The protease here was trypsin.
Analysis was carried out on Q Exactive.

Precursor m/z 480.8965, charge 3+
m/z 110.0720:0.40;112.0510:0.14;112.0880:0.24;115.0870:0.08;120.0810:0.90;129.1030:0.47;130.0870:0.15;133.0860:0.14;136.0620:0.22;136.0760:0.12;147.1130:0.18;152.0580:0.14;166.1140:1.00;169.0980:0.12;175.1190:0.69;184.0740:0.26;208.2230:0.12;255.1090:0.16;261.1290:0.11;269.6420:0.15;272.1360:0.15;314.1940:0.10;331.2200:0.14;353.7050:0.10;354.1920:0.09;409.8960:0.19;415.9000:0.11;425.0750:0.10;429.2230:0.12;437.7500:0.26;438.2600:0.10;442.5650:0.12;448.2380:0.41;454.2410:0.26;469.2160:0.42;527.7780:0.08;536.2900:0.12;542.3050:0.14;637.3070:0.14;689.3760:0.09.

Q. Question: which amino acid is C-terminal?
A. That is arginine (R).

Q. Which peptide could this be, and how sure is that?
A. DRQS(+79.97)PAFLDRR
Assignment confidence: confident, 99%

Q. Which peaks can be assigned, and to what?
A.
* 175.1190 = y1
* 331.2200 = y2
* 166.1140 = y2^2
* 353.7050 = y5^2
* 437.7500 = y7^2
* 272.1360 = b2
* 314.1940 = y2-17
* 429.2230 = y3-17
* 542.3050 = y4-17
* 689.3760 = y5-17
* 536.2900 = y9-98^2
* 255.1090 = b2-17
* 469.2160 = b4-98
* 637.3070 = b6-98
* 448.2380 = precursor-98^3
* 169.0980 = int. PA
* 112.0880 = R-17 immonium
* 120.0810 = F immonium

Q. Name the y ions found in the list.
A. y1, y2, y5 and y7.

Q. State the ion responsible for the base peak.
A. The signal at m/z 166.1140 corresponds to y2^2, namely the last 2 residues (RR), charge 2+.

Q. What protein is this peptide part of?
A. Sulfate transporter (NCU02632, Q7SDH8), residues 111 to 121.